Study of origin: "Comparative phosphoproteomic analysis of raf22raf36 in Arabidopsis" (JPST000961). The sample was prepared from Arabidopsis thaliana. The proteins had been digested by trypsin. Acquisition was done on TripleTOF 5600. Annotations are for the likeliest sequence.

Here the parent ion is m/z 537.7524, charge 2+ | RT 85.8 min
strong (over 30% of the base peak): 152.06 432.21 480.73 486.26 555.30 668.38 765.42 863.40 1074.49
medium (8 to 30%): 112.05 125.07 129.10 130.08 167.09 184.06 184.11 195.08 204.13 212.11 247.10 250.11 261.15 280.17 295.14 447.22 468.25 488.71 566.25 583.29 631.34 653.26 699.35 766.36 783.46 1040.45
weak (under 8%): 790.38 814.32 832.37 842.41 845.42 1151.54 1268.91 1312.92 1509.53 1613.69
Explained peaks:
y1-H2O 129.10
y1-NH3 130.08
a2 184.11
b2-NH3 195.08
b2 212.11
y3 261.15
y8++ 432.21
y9++ 480.73
y5 486.26
y6-H3PO4 555.30
y6 653.26
y7-H3PO4 668.38
y8-H3PO4 765.42
y7 766.36
y8 863.40
p 1074.49
ID: NPPLS(ph)PQGGK
Match confidence: almost certain, 99%
Modifications: phosphorylation on S5
Theoretical neutral mass: 1073.4907 Da
Precursor error: -0.4 ppm
Explained intensity: 59%
Backbone bonds with an ion: 6 of 9
Order not shown by the fragments: P6-Q7, G8-K10